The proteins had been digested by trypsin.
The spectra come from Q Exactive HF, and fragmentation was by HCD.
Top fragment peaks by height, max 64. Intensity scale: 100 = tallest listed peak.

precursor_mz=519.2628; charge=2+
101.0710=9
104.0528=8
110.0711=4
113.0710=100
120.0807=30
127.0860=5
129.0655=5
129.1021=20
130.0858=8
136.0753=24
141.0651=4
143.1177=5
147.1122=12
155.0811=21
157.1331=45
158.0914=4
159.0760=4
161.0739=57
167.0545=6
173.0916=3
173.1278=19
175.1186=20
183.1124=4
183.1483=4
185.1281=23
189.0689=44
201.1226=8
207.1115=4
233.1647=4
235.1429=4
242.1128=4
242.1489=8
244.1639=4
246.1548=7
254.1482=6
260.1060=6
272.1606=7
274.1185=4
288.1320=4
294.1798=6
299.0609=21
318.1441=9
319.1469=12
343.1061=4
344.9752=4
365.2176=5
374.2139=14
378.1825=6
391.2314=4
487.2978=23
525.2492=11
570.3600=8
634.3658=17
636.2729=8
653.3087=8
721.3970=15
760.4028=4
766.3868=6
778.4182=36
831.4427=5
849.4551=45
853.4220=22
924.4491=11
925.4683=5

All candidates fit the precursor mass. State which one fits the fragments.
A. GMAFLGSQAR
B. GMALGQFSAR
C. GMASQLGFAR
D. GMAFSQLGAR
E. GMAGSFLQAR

Choose E, GMAGSFLQAR.

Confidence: firm
Peak identities: 101.0710 imm. Q; 104.0528 imm. M; 120.0807 imm. F; 158.0914 y1-NH3+; 161.0739 a2+; 175.1186 y1+; 189.0689 b2+; 246.1548 y2+; 260.1060 b3+; 374.2139 y3+; 487.2978 y4+; 634.3658 y5+; 721.3970 y6+; 760.4028 y7-H2O+; 778.4182 y7+; 831.4427 y8-H2O+; 849.4551 y8+